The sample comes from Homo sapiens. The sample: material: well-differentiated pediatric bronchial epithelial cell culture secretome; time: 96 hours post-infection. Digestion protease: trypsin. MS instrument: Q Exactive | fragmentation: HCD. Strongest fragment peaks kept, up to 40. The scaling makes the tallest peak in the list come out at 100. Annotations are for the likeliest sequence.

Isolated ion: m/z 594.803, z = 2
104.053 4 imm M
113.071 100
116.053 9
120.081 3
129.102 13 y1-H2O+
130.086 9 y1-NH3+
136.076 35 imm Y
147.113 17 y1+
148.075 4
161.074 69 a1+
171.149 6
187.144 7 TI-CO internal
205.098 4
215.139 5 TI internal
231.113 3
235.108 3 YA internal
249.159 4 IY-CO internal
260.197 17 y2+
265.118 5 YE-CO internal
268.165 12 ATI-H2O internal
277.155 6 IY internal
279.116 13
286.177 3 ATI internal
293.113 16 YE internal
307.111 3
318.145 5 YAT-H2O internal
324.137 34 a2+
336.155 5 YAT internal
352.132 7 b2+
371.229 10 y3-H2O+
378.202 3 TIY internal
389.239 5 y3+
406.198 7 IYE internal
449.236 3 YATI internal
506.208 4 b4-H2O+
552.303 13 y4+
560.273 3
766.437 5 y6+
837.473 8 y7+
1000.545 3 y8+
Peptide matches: {"[Carbamidomethyl]-MYATIYELK": "90%"}
Elemental formula: C55H85N11O16S; Matched intensity: 69%; Backbone bonds with an ion: 7 of 8; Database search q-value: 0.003; Protein: Neutrophil gelatinase-associated lipocalin (LCN2, P80188); Location: 71-79; Organism: Homo sapiens